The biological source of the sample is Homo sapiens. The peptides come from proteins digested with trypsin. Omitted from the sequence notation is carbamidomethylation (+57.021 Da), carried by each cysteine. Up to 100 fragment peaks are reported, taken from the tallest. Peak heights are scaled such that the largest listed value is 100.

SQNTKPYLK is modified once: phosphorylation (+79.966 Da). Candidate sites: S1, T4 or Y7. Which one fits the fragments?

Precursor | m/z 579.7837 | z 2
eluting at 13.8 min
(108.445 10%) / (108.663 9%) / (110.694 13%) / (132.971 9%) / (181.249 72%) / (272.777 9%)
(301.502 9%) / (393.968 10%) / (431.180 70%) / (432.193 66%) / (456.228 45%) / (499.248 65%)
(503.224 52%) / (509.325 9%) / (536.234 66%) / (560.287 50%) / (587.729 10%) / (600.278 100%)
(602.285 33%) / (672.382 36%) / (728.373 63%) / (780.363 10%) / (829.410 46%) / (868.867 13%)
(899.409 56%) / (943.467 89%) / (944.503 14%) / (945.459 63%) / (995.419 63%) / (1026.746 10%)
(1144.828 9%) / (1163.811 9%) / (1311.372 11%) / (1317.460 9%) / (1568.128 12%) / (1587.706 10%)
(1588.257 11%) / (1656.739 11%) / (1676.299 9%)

y3 at 503.224, y4 at 600.278 and y5 at 728.373 can be explained by Y7 but not by T4. Judged by y4 at 600.278, y5 at 728.373 and y7 at 943.467, the fit is to Y7 and not to S1. The modification sits at Y7, so the peptide is SQNTKPY[Phospho]LK.

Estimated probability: 0.99
Assigned peaks: 503.224: y3; 600.278: y4; 728.373: y5; 829.410: y6; 943.467: y7; 995.419: b8-NH3